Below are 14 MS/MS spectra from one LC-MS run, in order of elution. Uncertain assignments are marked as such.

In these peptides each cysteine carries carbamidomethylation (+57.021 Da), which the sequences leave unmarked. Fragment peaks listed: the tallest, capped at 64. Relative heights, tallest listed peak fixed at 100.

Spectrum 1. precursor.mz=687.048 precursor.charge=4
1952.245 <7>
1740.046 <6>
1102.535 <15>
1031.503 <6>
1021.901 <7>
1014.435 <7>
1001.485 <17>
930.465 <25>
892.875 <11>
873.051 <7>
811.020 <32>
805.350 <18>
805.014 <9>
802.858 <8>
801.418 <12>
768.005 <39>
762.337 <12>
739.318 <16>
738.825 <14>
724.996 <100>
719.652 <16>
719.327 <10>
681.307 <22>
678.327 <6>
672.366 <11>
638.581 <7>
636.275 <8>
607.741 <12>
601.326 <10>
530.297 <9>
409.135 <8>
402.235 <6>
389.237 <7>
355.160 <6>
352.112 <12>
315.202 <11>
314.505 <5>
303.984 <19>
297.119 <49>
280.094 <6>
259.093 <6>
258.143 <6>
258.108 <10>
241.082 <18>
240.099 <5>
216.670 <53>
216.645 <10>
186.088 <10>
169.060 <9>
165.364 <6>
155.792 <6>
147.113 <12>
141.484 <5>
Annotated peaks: 147.113 -> y1, 169.060 -> b2-H2O, 258.143 -> y2-H2O, 297.119 -> b3-H2O, 389.237 -> y3, 681.307 -> y11++, 724.996 -> y18+++, 738.825 -> y12++, 768.005 -> y19+++, 802.858 -> y13++, 811.020 -> y20+++
Shortlist:
* EGQEEPRGEEQDAEEDREQDLEK 90%
Modifications: none; Matched intensity: 39%; Source protein: AP-3 complex subunit delta-1 (AP3D1, Q865S1); Organism: Bos taurus; Residues whose order the peaks leave open: E1-Q3, P6-E10, A13-D20, L21-E22
Probable co-eluting peptide: GDVTAEEAAGASPAK, charge 2, m/z 687.33; its peaks: 315.202 -> y3, 402.235 -> y4, 601.326 -> y7, 672.366 -> y8, 1001.485 -> y11, 1102.535 -> y12

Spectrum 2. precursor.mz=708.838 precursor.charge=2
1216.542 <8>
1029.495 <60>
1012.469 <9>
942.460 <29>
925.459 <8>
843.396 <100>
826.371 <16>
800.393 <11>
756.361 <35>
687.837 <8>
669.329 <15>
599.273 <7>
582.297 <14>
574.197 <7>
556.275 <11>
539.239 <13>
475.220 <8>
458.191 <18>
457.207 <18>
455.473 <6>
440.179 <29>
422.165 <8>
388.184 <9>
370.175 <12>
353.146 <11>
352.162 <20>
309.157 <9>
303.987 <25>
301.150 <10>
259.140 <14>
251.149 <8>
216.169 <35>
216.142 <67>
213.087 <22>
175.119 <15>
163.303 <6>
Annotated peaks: no assignments
Shortlist: unknown

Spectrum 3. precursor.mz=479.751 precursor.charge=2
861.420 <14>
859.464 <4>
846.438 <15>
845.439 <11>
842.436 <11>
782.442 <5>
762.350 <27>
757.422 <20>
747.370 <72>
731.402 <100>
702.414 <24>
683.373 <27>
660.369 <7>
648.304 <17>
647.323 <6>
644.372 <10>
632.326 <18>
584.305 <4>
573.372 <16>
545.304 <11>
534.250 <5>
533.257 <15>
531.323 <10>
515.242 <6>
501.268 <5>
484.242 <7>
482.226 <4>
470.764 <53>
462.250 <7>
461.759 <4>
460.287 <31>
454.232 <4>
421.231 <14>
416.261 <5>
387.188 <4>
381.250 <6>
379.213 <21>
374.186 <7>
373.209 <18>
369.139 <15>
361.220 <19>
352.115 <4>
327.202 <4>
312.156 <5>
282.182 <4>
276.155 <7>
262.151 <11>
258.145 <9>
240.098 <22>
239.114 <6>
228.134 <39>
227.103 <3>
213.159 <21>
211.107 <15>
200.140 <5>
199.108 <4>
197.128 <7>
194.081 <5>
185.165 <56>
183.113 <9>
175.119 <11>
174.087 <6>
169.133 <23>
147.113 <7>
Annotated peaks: 174.087 -> a2, 175.119 -> y1, 379.213 -> y7++, 531.323 -> y5, 660.369 -> y6, 757.422 -> y7
Shortlist:
* NSPESIGVR 60%
* anything else 40%
Probable co-eluting peptide: LVVM[Oxidation]QPEK, charge 2, m/z 480.27; its peaks: 147.113 -> y1, 213.159 -> b2, 276.155 -> y2, 373.209 -> y3, 501.268 -> y4, 648.304 -> y5, 747.370 -> y6, 846.438 -> y7

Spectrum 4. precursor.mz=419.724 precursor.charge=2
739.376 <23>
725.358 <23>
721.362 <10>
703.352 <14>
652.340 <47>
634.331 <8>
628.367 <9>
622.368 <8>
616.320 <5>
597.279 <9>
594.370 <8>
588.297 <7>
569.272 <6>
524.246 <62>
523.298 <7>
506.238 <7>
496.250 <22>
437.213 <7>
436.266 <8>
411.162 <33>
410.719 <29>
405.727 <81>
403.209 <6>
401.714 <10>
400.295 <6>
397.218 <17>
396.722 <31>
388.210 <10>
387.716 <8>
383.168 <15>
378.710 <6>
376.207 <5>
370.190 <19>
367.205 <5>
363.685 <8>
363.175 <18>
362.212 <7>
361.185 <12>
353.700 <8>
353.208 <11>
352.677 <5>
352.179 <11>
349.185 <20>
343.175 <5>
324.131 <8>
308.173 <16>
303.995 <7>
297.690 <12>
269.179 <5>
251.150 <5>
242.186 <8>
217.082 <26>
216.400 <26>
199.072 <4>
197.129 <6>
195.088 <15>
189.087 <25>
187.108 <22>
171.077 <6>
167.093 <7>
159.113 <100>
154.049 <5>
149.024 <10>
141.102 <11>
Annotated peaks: 159.113 -> a2, 187.108 -> b2, 349.185 -> internal-GKY, 361.185 -> y6-H2O++, 370.190 -> y6++, 410.719 -> parent-H2O++, 523.298 -> y4, 634.331 -> y5-H2O, 652.340 -> y5, 721.362 -> y6-H2O, 739.376 -> y6
Shortlist:
* VSEGKYR 40%
* anything else 60%

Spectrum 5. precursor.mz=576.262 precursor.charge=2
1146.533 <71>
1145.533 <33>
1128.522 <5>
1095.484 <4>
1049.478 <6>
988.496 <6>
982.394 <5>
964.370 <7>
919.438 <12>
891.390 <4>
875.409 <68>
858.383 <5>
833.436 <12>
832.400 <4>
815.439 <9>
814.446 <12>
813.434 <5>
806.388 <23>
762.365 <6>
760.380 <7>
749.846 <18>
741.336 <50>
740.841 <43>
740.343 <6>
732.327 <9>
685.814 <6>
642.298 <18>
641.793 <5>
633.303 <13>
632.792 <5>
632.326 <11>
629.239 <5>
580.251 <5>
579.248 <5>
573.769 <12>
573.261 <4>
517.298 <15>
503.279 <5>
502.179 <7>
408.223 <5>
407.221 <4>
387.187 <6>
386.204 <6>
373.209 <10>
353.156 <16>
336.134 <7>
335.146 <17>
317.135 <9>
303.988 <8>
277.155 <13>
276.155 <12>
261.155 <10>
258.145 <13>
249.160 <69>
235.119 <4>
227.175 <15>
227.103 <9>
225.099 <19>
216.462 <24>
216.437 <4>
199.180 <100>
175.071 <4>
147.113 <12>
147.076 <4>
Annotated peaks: no assignments
Shortlist: no reliable match
Seems to contain ions of: YIDQEELNK, charge 2, m/z 576.28; its peaks: 147.113 -> y1, 261.155 -> y2, 277.155 -> b2, 503.279 -> y4, 632.326 -> y5, 760.380 -> y6, 875.409 -> y7, 988.496 -> y8

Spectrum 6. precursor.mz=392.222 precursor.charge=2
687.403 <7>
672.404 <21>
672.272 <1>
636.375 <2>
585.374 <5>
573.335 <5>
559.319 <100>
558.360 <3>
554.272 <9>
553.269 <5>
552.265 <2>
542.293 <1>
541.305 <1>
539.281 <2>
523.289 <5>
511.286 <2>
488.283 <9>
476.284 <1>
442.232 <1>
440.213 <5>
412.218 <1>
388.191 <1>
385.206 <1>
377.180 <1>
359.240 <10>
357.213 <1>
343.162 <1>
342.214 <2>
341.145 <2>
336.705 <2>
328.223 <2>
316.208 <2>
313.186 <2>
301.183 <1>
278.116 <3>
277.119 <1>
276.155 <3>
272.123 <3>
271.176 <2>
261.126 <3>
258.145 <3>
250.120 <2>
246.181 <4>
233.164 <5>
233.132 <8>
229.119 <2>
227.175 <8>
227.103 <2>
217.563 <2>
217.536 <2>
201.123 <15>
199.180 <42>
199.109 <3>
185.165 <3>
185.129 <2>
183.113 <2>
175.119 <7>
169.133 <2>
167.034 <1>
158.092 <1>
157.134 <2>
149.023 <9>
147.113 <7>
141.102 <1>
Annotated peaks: 157.134 -> internal-LA-CO, 158.092 -> y1-NH3, 175.119 -> y1, 185.129 -> internal-LA, 271.176 -> y2-NH3, 272.123 -> internal-AEA, 336.705 -> y6++, 342.214 -> y3-NH3, 359.240 -> y3, 385.206 -> internal-LAEA, 488.283 -> y4, 541.305 -> y5-H2O, 542.293 -> y5-NH3, 559.319 -> y5, 672.404 -> y6
Shortlist:
* [Gln->pyro-Glu]-QLAEALR 90%
Modifications: cyclisation to pyroglutamate on the N-terminus; Matched intensity: 45%; Source protein: Leucine rich repeat containing 73 (LRRC73, E1BFN1); Organism: Bos taurus; Residues whose order the peaks leave open: A5-L6

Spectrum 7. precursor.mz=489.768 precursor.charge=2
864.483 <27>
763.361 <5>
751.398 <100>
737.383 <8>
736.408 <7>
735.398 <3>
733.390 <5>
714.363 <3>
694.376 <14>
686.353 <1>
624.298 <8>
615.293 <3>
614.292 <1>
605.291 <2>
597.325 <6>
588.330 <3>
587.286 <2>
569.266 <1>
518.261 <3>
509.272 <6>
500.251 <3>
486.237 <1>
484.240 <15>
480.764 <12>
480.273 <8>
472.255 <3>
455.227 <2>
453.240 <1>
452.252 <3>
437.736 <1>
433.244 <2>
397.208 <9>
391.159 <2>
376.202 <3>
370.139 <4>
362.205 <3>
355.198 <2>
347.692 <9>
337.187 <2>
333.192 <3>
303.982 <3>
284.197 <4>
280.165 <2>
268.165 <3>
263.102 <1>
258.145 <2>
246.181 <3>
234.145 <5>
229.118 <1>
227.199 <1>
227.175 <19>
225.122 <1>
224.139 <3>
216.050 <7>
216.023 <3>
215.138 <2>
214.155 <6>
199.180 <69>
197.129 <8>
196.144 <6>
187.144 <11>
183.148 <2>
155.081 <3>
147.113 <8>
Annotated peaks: 147.113 -> y1, 214.155 -> a2, 224.139 -> b2-H2O, 225.122 -> b2-NH3, 258.145 -> y2-NH3, 362.205 -> y3, 452.252 -> b4-H2O, 480.764 -> parent-H2O++, 509.272 -> y4, 624.298 -> y5, 686.353 -> b6-H2O, 737.383 -> y6
Shortlist:
* QLLDFSQK 90%
Modifications: none; Matched intensity: 13%; Source protein: Exportin-1 (XPO1, E1BE98); Organism: Bos taurus; Residues whose order the peaks leave open: Q1-L2, S6-Q7
Probable co-eluting peptide: ILGPLSYSK, charge 2, m/z 489.29; its peaks: 227.175 -> b2, 234.145 -> y2, 284.197 -> b3, 397.208 -> y3, 484.240 -> y4, 597.325 -> y5, 694.376 -> y6, 751.398 -> y7, 864.483 -> y8

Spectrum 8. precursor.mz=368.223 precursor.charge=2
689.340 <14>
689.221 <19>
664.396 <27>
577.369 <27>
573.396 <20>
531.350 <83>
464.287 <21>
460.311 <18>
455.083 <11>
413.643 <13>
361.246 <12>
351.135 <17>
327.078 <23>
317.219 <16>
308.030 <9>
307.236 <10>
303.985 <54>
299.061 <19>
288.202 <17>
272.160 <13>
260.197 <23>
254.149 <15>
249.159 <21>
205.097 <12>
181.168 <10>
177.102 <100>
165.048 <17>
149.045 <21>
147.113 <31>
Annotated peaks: 147.113 -> y1, 254.149 -> b3-H2O, 260.197 -> y2, 272.160 -> b3, 317.219 -> y3, 464.287 -> y4, 577.369 -> y5, 664.396 -> y6
Shortlist:
* ASLFGIK 95%
Modifications: none; Matched intensity: 25%; Source protein: Capping protein inhibiting regulator of actin dynamics (CRACD, F1MW73); Organism: Bos taurus; Residues whose order the peaks leave open: none

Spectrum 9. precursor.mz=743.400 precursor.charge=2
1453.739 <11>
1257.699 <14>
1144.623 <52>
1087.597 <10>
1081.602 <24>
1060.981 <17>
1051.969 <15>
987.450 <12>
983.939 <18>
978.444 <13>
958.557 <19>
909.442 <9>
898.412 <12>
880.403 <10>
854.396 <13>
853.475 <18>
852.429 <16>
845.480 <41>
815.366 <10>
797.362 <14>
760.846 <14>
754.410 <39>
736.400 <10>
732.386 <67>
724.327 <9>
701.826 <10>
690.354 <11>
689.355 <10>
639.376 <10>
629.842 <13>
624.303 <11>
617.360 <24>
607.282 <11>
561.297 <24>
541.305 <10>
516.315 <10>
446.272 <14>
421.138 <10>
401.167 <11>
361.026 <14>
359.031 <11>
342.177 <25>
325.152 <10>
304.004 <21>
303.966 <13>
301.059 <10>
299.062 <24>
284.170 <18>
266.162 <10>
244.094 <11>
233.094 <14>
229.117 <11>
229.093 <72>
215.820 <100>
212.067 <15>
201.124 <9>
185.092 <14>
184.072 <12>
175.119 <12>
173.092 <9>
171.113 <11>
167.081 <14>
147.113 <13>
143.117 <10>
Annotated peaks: no assignments
Shortlist: not identified

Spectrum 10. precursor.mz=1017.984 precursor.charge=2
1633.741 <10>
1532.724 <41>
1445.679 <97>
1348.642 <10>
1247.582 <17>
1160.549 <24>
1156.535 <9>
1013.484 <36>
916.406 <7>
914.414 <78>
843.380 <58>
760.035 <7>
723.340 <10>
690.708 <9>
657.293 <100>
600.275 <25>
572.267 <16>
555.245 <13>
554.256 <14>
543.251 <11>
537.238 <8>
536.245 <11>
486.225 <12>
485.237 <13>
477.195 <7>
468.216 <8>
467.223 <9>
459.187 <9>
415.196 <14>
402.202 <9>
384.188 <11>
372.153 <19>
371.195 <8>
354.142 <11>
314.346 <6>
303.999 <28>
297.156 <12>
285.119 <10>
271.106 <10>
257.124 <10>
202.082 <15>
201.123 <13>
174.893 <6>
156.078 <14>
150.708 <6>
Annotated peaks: no assignments
Shortlist: none found

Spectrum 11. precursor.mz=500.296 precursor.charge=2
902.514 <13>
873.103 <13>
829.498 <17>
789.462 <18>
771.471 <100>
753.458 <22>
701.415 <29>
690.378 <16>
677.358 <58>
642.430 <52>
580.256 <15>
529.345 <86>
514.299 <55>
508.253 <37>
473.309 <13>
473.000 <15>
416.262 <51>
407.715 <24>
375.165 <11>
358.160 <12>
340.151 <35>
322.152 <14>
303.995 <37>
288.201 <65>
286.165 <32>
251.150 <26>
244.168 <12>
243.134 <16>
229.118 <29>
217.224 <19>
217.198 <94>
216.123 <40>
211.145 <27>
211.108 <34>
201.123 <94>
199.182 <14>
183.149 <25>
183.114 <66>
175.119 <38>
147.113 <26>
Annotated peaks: 175.119 -> y1, 201.123 -> a2, 211.108 -> b2-H2O, 229.118 -> b2, 243.134 -> internal-EL, 288.201 -> y2, 340.151 -> b3-H2O, 358.160 -> b3, 416.262 -> y3, 529.345 -> y4, 642.430 -> y5, 753.458 -> y6-H2O, 771.471 -> y6
Shortlist:
* EVELLQLR 95%
Modifications: none; Matched intensity: 45%; Source protein: 5-azacytidine-induced protein 2 (AZI2, Q3SYW5); Organism: Bos taurus; Residues whose order the peaks leave open: E1-V2

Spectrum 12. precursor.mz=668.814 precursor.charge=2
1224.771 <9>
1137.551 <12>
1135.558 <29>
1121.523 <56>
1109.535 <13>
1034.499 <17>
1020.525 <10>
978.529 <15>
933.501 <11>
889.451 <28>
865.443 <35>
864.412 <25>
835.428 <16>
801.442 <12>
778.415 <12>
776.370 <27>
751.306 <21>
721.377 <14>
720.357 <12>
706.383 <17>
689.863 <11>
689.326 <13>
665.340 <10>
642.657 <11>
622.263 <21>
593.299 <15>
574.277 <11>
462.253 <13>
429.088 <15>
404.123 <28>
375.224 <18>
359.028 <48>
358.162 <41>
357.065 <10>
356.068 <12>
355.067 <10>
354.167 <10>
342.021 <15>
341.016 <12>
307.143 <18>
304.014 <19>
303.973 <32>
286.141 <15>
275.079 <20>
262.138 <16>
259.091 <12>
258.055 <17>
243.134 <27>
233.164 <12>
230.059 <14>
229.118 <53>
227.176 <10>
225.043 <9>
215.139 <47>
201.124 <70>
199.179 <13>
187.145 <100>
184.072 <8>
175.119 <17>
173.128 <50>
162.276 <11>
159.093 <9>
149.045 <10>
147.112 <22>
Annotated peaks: no assignments
Shortlist: unassigned
Seems to contain ions of: EELEELMSDIK, charge 2, m/z 668.32; its peaks: 147.112 -> y1, 259.091 -> b2, 375.224 -> y3, 462.253 -> y4, 593.299 -> y5, 706.383 -> y6, 835.428 -> y7

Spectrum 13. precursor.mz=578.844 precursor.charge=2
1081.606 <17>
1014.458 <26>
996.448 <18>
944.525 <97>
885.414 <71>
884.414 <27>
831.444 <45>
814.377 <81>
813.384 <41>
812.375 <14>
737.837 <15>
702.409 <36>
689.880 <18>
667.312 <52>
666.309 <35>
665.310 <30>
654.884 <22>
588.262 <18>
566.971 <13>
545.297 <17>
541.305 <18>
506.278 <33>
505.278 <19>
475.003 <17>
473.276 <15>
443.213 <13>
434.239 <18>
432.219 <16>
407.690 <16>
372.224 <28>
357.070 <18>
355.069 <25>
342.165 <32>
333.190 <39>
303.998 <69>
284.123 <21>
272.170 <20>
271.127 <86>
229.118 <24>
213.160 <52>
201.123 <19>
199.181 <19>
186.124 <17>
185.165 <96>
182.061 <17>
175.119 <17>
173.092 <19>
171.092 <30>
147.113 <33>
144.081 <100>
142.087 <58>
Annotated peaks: 147.113 -> y1, 185.165 -> a2, 213.160 -> b2, 443.213 -> internal-ELEA, 702.409 -> y6, 831.444 -> y7, 944.525 -> y8
Shortlist:
* VLLEELEALK 70%
* anything else 30%

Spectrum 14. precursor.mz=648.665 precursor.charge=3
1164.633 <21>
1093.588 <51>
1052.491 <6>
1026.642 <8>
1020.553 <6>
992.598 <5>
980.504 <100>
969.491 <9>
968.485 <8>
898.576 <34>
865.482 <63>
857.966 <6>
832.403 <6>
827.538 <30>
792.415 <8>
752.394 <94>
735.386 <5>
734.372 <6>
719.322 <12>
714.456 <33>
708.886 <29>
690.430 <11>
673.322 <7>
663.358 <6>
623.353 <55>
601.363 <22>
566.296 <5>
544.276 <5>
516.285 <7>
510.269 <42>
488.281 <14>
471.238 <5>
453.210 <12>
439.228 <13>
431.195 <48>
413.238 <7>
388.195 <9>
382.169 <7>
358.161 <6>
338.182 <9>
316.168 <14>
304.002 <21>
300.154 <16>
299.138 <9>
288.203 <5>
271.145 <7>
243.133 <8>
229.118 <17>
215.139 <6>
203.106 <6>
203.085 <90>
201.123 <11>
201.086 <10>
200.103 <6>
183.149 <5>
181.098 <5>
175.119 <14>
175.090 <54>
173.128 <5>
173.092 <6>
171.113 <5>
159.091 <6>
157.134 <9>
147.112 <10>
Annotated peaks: no assignments
Shortlist: no reliable match
Seems to contain ions of: MALDIEIATYR, charge 2, m/z 648.34; its peaks: 175.119 -> y1, 203.085 -> b2, 316.168 -> b3, 338.182 -> y2, 431.195 -> b4, 439.228 -> y3, 510.269 -> y4, 544.276 -> b5, 623.353 -> y5, 673.322 -> b6, 752.394 -> y6, 865.482 -> y7, 980.504 -> y8, 1093.588 -> y9, 1164.633 -> y10

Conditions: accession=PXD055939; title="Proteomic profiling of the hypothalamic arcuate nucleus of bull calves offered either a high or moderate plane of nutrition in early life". The sample was taken from Bos taurus. Recorded for this sample: material: hypothalamic arcuate nucleus. Digestion of the proteins employed trypsin. The spectra come from Q Exactive HF, and fragmentation was by HCD.